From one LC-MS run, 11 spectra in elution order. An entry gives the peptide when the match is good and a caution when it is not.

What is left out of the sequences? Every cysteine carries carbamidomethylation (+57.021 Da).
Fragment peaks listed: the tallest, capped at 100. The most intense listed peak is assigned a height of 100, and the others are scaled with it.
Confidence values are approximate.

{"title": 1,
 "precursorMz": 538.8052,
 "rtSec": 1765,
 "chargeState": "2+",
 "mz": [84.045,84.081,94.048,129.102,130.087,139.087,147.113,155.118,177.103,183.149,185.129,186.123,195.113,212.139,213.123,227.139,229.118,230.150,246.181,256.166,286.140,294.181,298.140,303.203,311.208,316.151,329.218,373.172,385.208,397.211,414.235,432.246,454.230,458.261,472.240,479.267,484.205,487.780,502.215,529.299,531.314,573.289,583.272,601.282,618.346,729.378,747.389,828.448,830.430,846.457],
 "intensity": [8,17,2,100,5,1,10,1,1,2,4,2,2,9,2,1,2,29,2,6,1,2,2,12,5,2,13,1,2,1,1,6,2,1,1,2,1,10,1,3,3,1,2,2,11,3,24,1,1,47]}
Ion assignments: {"E-H2O immonium": 84.05, "K-NH3 immonium": 84.08, "y1-H2O+": 129.10, "y1-NH3+": 130.09, "y1+": 147.11, "b2-H2O+": 212.14, "b2-NH3+": 213.12, "internal-VE": 229.12, "b2+": 230.15, "y2+": 246.18, "internal-VEG": 286.14, "internal-VES-H2O": 298.14, "y3+": 303.20, "b3-H2O+": 311.21, "internal-VES": 316.15, "b3+": 329.22, "internal-SVEG": 373.17, "internal-VEGV": 385.21, "y4-H2O+": 414.24, "y4+": 432.25, "b4+": 458.26, "y9-NH3++": 479.27, "y9++": 487.78, "prec-H2O++": 529.30, "y5+": 531.31, "y6+": 618.35, "y7-H2O+": 729.38, "y7+": 747.39, "y8-H2O+": 828.45, "b8+": 830.43, "y8+": 846.46}
Potential peptides:
#1 TKVESVEGVK isolated at M+1	99%
Theoretical neutral mass: 1074.5921 Da
Source protein: MIP18 family-like domain-containing protein (PBR_2340, D8DU67)
Organism: Segatella baroniae
Residues the ladder does not order: none

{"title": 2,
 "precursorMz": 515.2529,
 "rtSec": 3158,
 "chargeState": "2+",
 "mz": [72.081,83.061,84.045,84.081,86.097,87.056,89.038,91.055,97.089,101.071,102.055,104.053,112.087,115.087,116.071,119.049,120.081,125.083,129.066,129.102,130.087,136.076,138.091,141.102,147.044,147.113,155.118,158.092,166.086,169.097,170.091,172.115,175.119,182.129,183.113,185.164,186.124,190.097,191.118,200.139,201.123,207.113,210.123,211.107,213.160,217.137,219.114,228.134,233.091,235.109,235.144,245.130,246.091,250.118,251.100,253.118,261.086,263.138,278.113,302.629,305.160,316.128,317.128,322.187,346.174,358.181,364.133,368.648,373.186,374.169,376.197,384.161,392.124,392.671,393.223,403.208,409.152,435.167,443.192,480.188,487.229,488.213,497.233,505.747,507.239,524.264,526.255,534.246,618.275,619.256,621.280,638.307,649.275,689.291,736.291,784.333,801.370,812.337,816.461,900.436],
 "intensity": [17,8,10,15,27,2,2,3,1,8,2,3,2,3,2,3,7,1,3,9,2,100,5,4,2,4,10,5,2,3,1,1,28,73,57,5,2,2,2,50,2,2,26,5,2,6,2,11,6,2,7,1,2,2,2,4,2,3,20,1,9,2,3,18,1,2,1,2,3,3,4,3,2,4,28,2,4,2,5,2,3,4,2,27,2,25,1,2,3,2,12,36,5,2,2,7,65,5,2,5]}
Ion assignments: {"V immonium": 72.08, "Q-NH3 immonium": 84.05, "N immonium": 87.06, "a1+": 101.07, "M immonium": 104.05, "R-NH3 immonium": 112.09, "F immonium": 120.08, "Y immonium": 136.08, "y1-NH3+": 158.09, "y1+": 175.12, "internal-AF-CO": 191.12, "a2+": 200.14, "b2-H2O+": 210.12, "b2-NH3+": 211.11, "internal-AF": 219.11, "b2+": 228.13, "internal-VY-CO": 235.14, "internal-NM": 246.09, "internal-YN-CO": 250.12, "internal-VY": 263.14, "internal-YN": 278.11, "y2-NH3+": 305.16, "internal-NMA": 317.13, "y2+": 322.19, "b3-H2O+": 373.19, "b3-NH3+": 374.17, "y3-NH3+": 376.20, "y6-NH3++": 392.67, "y3+": 393.22, "internal-YNM": 409.15, "internal-YNMA": 480.19, "b4-H2O+": 487.23, "b4-NH3+": 488.21, "prec-H2O++": 505.75, "y4-NH3+": 507.24, "y4+": 524.26, "b5-H2O+": 618.28, "b5-NH3+": 619.26, "y5-NH3+": 621.28, "y5+": 638.31, "y6+": 801.37, "y7+": 900.44}
Potential peptides:
#1 QVYNMAFR isolated at M+1	99%
Theoretical neutral mass: 1027.4909 Da
Source protein: Uncharacterized protein (PBR_1968, D8DWD8)
Organism: Segatella baroniae
Residues the ladder does not order: none

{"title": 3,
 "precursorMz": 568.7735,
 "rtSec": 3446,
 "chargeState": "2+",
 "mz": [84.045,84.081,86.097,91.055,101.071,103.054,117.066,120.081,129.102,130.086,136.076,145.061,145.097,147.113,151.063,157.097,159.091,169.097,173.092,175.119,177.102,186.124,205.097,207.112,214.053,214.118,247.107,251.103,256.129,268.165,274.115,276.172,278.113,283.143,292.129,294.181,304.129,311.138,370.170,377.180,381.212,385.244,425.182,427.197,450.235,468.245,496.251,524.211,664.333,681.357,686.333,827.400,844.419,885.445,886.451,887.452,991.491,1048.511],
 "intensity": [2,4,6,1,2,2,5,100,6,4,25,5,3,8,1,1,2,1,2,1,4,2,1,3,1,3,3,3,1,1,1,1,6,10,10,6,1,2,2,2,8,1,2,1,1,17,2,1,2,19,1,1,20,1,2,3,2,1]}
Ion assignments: {"K-NH3 immonium": 84.08, "a2+": 117.07, "F immonium": 120.08, "y1-H2O+": 129.10, "y1-NH3+": 130.09, "Y immonium": 136.08, "b2+": 145.06, "y1+": 147.11, "internal-GF-CO": 177.10, "internal-NV-CO": 186.12, "internal-GF": 205.10, "internal-NV": 214.12, "b3-H2O+": 274.12, "y2-H2O+": 276.17, "internal-YN": 278.11, "internal-FY-CO": 283.14, "b3+": 292.13, "y2+": 294.18, "internal-FY": 311.14, "internal-YNV": 377.18, "y3+": 381.21, "internal-FYN": 425.18, "y4-H2O+": 450.24, "y4+": 468.25, "y8++": 496.25, "y6-NH3+": 664.33, "y6+": 681.36, "y7-NH3+": 827.40, "y7+": 844.42, "y8+": 991.49, "y9+": 1048.51}
Potential peptides:
#1 SGFYNVSSFK isolated at M+1	99%
Theoretical neutral mass: 1134.5346 Da
Source protein: Outer membrane protein, OMP85 family (PBR_2835, D8DT82)
Organism: Segatella baroniae
Residues the ladder does not order: N5-V6

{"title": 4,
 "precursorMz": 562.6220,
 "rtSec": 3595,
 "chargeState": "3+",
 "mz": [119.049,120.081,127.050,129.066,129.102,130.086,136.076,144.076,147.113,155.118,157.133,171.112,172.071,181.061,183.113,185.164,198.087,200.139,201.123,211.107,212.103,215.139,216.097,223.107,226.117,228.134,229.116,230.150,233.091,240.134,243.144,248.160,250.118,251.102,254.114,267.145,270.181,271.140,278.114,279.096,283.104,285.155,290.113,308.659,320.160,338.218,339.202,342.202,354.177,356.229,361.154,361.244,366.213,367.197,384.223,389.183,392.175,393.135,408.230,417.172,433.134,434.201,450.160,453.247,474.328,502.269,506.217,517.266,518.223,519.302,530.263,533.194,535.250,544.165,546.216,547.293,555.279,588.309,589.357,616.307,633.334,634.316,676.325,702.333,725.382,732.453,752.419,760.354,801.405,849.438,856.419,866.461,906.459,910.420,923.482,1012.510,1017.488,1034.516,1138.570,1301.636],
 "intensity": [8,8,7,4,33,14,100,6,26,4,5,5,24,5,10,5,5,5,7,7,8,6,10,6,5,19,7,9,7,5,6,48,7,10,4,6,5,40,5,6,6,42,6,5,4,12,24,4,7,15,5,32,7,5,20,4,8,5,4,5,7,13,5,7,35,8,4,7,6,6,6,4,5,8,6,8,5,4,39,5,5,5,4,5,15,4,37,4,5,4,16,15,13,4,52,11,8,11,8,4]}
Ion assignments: {"y1-H2O+": 129.10, "y1-NH3+": 130.09, "Y immonium": 136.08, "internal-NG-CO": 144.08, "y1+": 147.11, "internal-NG": 172.07, "internal-SQ-H2O": 198.09, "a2+": 200.14, "internal-DL-CO": 201.12, "b2-NH3+": 211.11, "internal-LT": 215.14, "internal-SQ": 216.10, "internal-YS-CO": 223.11, "b2+": 228.13, "internal-DL": 229.12, "y2-H2O+": 230.15, "internal-YS-H2O": 233.09, "y2+": 248.16, "internal-NY-CO": 250.12, "internal-YS": 251.10, "b3-H2O+": 267.15, "internal-NGV": 271.14, "internal-NY": 278.11, "internal-YD": 279.10, "b3+": 285.16, "internal-GVY": 320.16, "internal-DLL": 342.20, "a4+": 356.23, "y3+": 361.24, "b4-H2O+": 366.21, "b4-NH3+": 367.20, "b4+": 384.22, "internal-NGVY": 434.20, "internal-GNYD": 450.16, "y4+": 474.33, "y9-H2O++": 517.27, "b5-NH3+": 530.26, "y5+": 589.36, "b6-H2O+": 616.31, "b6+": 634.32, "y6+": 752.42, "y7-NH3+": 849.44, "y7+": 866.46, "y8-NH3+": 906.46, "y8+": 923.48, "y9-NH3+": 1034.52, "y10+": 1138.57, "y11+": 1301.64}
Potential peptides:
#1 INGVYSQGNYDLLTK isolated at M+1	99%
Theoretical neutral mass: 1683.8468 Da
Source protein: Exo-1,4-beta glucosidase (PBR_0352, D8DY03)
Organism: Segatella baroniae
Residues the ladder does not order: I1-N2

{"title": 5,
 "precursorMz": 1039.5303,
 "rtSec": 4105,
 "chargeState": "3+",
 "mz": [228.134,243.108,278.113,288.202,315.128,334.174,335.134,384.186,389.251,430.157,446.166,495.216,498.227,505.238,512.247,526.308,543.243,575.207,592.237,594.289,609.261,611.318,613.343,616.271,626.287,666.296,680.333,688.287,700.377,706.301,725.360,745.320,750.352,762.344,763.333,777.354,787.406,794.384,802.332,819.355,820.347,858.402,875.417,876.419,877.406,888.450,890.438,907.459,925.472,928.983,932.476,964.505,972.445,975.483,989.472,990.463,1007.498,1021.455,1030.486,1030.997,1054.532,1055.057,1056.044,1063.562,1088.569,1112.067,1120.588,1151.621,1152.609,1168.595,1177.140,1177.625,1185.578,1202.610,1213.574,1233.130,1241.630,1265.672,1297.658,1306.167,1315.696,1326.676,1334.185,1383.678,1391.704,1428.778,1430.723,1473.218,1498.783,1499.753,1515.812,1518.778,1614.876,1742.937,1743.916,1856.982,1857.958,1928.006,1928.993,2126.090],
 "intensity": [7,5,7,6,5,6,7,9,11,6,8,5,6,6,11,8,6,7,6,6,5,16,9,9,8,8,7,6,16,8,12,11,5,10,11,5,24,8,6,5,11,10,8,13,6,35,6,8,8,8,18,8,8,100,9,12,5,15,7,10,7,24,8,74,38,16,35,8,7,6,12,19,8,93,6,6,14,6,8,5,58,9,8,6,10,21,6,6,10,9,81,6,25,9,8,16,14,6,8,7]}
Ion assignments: {"internal-IN": 228.13, "internal-NQ": 243.11, "internal-YN": 278.11, "y2+": 288.20, "internal-GQE": 315.13, "b3+": 334.17, "internal-YNG": 335.13, "internal-NPTA": 384.19, "y3+": 389.25, "b5+": 505.24, "internal-PTANQ": 512.25, "y4+": 526.31, "internal-PTANQV": 611.32, "y5+": 613.34, "b6-NH3+": 616.27, "y6+": 700.38, "b7-NH3+": 745.32, "b7+": 762.34, "y7+": 787.41, "b8-NH3+": 858.40, "b8+": 875.42, "b8+ isotope": 876.42, "y8+": 888.45, "y17++": 928.98, "y18++": 964.51, "b9-NH3+": 972.45, "y9+": 975.48, "b9+": 989.47, "y20-NH3++": 1055.06, "y20++": 1063.56, "y10+": 1088.57, "y21-NH3++": 1112.07, "y21++": 1120.59, "y22-NH3++": 1168.60, "y22++": 1177.14, "y11-NH3+": 1185.58, "y11+": 1202.61, "y23-NH3++": 1233.13, "y23++": 1241.63, "y12+": 1315.70, "y25++": 1334.19, "y13+": 1428.78, "y14-NH3+": 1498.78, "y14+": 1515.81, "y15+": 1614.88, "y16+": 1742.94, "y17+": 1856.98, "y18+": 1928.01, "y20+": 2126.09}
Potential peptides:
#1 AVYNGQEINPTANQVSLLNLSTSSSHTIR isolated at M+2	50%
#2 AVYN(+0.98)GQEINPTANQVSLLNLSTSSSHTIR isolated at M+1	30%
#3 AVYNGQ(+0.98)EINPTANQVSLLNLSTSSSHTIR isolated at M+1	15%
Source protein: Uncharacterized protein (PBR_1968, D8DWD8)
Organism: Segatella baroniae

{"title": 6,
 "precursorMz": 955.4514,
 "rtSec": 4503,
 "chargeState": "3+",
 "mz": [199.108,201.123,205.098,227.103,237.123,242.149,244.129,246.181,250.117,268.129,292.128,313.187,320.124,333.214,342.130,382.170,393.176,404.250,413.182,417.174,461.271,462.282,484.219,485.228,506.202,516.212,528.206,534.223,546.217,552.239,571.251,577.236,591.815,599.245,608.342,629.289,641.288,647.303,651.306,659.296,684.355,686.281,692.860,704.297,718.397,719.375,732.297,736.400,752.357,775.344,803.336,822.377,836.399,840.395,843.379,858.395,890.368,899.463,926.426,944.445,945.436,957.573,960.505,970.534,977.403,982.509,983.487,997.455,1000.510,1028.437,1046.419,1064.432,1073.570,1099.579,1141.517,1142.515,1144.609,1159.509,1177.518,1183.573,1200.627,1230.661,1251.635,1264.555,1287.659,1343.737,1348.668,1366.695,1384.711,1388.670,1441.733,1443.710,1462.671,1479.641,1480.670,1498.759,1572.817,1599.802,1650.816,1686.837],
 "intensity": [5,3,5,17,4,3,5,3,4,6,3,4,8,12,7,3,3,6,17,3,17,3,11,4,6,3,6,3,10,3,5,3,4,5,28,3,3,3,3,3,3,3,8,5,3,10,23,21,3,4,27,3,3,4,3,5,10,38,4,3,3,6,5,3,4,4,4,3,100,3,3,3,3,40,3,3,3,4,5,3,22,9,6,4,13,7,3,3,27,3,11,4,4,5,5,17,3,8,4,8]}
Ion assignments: {"internal-PE-CO": 199.11, "internal-SL": 201.12, "b2+": 205.10, "internal-PE": 227.10, "y2+": 246.18, "a3+": 292.13, "b3+": 320.12, "y3+": 333.21, "internal-DPE": 342.13, "internal-TYQ": 393.18, "y4+": 404.25, "internal-PEW": 413.18, "b4+": 417.17, "y5+": 461.27, "internal-PEWA": 484.22, "b5-H2O+": 528.21, "b5+": 546.22, "internal-PEWAS": 571.25, "y11-H2O++": 591.82, "y6+": 608.34, "y13++": 692.86, "y7-NH3+": 719.38, "b6+": 732.30, "y7+": 736.40, "a7+": 775.34, "b7+": 803.34, "b8+": 890.37, "y8+": 899.46, "b9+": 977.40, "y9-H2O+": 982.51, "y9-NH3+": 983.49, "y9+": 1000.51, "b10-H2O+": 1046.42, "b10+": 1064.43, "y10+": 1099.58, "b11-H2O+": 1159.51, "b11+": 1177.52, "y11+": 1200.63, "b12+": 1264.56, "y12+": 1287.66, "y13-H2O+": 1366.70, "y13+": 1384.71, "y14+": 1441.73, "b15+": 1479.64, "y15+": 1498.76, "y16+": 1599.80, "y17+": 1686.84}
Potential peptides:
#1 GFDPEWASSSLSTGGPSTVTYQFGASVK isolated at M+1	99%
Theoretical neutral mass: 2862.3348 Da
Source protein: Outer membrane protein (PBR_0732, D8DT53)
Organism: Segatella baroniae
Residues the ladder does not order: G1-F2, V27-K28

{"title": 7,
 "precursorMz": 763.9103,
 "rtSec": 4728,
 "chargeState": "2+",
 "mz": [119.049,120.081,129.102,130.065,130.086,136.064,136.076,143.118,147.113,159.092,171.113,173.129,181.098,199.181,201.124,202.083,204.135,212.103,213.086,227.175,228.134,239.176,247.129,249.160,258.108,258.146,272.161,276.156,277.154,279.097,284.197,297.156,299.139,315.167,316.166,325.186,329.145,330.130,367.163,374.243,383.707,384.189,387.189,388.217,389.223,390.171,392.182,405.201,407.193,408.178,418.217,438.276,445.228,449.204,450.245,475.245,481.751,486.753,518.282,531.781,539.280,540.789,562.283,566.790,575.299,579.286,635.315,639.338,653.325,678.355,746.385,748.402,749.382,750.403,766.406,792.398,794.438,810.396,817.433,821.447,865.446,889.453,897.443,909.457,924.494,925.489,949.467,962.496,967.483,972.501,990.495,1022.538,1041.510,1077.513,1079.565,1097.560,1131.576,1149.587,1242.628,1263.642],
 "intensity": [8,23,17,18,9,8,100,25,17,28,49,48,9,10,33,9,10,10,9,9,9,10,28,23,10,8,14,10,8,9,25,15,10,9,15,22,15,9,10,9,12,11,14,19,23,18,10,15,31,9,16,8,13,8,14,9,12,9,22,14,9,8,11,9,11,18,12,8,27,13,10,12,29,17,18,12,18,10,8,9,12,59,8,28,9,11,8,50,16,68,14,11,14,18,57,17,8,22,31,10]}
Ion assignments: {"y1-H2O+": 129.10, "y1-NH3+": 130.09, "Y immonium": 136.08, "a2+": 143.12, "y1+": 147.11, "b2+": 171.11, "y2-H2O+": 258.15, "y2+": 276.16, "b3+": 284.20, "y3-H2O+": 387.19, "internal-IDY": 392.18, "y3+": 405.20, "internal-YGID": 449.20, "y4+": 518.28, "y11++": 678.36, "y6+": 794.44, "y7+": 909.46, "y8+": 1022.54, "y9+": 1079.57, "y10+": 1242.63}
Potential peptides:
#1 VALYGIDYLIEEK isolated at M+1	99%
Theoretical neutral mass: 1524.8076 Da
Source protein: Formate acetyltransferase (pflB, D8E078)
Organism: Segatella baroniae
Residues the ladder does not order: V1-A2, Y8-L9

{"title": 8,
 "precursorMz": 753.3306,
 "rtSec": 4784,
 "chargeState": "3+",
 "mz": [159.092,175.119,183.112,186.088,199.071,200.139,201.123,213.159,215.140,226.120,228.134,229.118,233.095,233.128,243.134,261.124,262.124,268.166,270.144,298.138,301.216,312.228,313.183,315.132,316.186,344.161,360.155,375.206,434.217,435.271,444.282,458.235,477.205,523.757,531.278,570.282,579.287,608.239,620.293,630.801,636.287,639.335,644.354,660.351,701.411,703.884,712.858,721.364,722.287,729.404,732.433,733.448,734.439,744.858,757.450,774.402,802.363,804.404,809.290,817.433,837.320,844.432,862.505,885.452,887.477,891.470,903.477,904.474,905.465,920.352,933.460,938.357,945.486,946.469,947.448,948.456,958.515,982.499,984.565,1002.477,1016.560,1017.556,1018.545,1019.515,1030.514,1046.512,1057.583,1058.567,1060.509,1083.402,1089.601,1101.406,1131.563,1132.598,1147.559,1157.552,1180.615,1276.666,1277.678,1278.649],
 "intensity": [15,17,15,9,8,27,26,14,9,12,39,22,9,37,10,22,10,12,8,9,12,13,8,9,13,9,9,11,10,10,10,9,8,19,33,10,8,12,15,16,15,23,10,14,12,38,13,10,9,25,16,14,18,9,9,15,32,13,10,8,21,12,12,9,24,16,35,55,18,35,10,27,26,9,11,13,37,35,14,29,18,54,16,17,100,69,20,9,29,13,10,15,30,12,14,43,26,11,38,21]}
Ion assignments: {"y1+": 175.12, "b2+": 199.07, "y3+": 435.27, "y9-H2O++": 570.28, "y9++": 579.29, "b7+": 608.24, "b8+": 722.29, "y5+": 729.40, "b9+": 837.32, "y6+": 844.43, "b10-H2O+": 920.35, "b10+": 938.36, "y7+": 945.49, "y8+": 1060.51, "b11-H2O+": 1083.40, "b11+": 1101.41, "y9+": 1157.55}
Potential peptides:
#1 T(-18.01)DGSAGHNDTYPDTDFFLFR	40%
#2 TD(-18.01)GSAGHNDTYPDTDFFLFR	35%
#3 TDGS(-18.01)AGHNDTYPDTDFFLFR	10%
Source protein: Outer membrane protein (PBR_0331, D8DXY2)
Organism: Segatella baroniae

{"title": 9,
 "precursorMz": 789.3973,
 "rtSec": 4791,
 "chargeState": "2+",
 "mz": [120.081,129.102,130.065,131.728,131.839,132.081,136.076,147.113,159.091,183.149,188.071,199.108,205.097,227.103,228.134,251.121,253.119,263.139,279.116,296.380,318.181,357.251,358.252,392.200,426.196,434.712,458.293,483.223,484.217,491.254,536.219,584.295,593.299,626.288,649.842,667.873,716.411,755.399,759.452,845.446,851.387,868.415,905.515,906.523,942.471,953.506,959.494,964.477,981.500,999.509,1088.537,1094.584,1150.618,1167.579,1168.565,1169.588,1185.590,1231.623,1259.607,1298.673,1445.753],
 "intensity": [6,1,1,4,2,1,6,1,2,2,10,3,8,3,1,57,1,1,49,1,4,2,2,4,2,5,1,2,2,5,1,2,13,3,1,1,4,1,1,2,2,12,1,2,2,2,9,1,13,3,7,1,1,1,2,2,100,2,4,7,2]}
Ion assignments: {"F immonium": 120.08, "W immonium": 159.09, "internal-PE-CO": 199.11, "y1+": 205.10, "internal-PE": 227.10, "a2+": 251.12, "b2+": 279.12, "y2+": 318.18, "b3+": 392.20, "y9-H2O++": 584.30, "y9++": 593.30, "internal-PENER": 626.29, "y10++": 649.84, "y5+": 716.41, "y6+": 845.45, "y7-NH3+": 942.47, "y7+": 959.49, "y8+": 1088.54, "y9-H2O+": 1167.58, "y9-NH3+": 1168.57, "y9+": 1185.59, "b10+": 1259.61, "y10+": 1298.67, "y11+": 1445.75}
Potential peptides:
#1 MFIPENERLELW isolated at M+1	99%
Theoretical neutral mass: 1575.7755 Da
Source protein: Endopeptidase PepO (pepO, D8DYM9)
Organism: Segatella baroniae
Residues the ladder does not order: R8-E10

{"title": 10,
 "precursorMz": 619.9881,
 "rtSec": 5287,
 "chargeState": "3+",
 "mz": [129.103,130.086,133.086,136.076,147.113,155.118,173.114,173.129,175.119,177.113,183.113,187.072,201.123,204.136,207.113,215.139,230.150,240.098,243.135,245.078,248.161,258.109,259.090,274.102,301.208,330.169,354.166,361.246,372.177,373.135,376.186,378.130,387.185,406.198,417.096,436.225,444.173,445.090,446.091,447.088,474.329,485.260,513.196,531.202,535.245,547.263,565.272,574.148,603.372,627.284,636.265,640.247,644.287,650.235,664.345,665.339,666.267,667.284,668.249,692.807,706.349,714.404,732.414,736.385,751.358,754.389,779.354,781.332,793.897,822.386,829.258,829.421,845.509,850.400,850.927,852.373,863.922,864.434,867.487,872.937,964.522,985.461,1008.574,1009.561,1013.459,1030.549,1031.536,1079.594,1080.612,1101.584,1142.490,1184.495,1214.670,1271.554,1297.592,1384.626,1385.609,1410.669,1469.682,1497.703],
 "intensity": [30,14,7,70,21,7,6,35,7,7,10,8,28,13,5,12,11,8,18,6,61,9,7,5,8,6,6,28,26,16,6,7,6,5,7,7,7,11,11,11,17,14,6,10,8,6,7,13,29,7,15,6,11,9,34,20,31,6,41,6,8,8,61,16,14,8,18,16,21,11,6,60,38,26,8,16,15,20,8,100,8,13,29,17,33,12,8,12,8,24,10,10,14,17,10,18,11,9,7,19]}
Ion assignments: {"y1-H2O+": 129.10, "y1-NH3+": 130.09, "Y immonium": 136.08, "y1+": 147.11, "a2+": 173.13, "b2-H2O+": 183.11, "internal-AD": 187.07, "b2+": 201.12, "internal-IT": 215.14, "y2-H2O+": 230.15, "internal-LE": 243.14, "y2+": 248.16, "internal-SAD": 274.10, "internal-LEE-H2O": 354.17, "y3+": 361.25, "internal-LEE": 372.18, "b4+": 387.19, "internal-YLE": 406.20, "y4+": 474.33, "internal-LEEL": 485.26, "y5+": 603.37, "b6+": 666.27, "y6-H2O+": 714.40, "y6+": 732.41, "y12++": 736.39, "a7+": 751.36, "b7+": 779.35, "y13++": 793.90, "y14++": 829.42, "y7+": 845.51, "b8+": 850.40, "y15-H2O++": 863.92, "y15-NH3++": 864.43, "y15++": 872.94, "a9+": 985.46, "y8+": 1008.57, "b9+": 1013.46, "y9+": 1079.59, "b12+": 1384.63, "b13+": 1497.70}
Potential peptides:
#1 LSADEQIAYLEELITK, carrying a sodium ion in place of a proton (+21.982 Da) at an undetermined site	90%
Source protein: Enolase (eno, D8E0G3)
Organism: Segatella baroniae

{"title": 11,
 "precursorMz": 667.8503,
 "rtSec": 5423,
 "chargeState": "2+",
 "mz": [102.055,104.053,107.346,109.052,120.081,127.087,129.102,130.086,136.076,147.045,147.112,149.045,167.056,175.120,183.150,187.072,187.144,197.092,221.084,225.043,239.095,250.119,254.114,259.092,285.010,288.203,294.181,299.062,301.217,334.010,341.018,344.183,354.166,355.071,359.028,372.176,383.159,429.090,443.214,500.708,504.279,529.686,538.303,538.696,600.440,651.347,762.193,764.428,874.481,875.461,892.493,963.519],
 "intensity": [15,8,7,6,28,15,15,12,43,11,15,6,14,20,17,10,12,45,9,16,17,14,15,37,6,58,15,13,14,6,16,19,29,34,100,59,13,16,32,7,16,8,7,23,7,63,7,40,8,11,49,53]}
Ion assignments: {"E immonium": 102.06, "F immonium": 120.08, "y1+": 175.12, "b2+": 259.09, "y2+": 288.20, "a3+": 344.18, "b3-H2O+": 354.17, "b3+": 372.18, "b4+": 443.21, "y4+": 504.28, "y5+": 651.35, "y6+": 764.43, "y7-H2O+": 874.48, "y7-NH3+": 875.46, "y7+": 892.49, "y8+": 963.52}
Potential peptides:
#1 (+27.99)-ETLAQIFTDIR	80%
#2 ET(+27.99)LAQIFTDIR	10%
Source protein: Putative nitroreductase family protein (PBR_1659, D8DVQ1)
Organism: Segatella baroniae

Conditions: The biological material was derived from Segatella baroniae B14. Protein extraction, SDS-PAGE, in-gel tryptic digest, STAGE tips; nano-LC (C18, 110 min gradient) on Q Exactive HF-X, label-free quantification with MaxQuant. Sample details: strain: B14; material: cells; medium: M2-B. Proteins were proteolysed with trypsin. Fragmentation technique: HCD.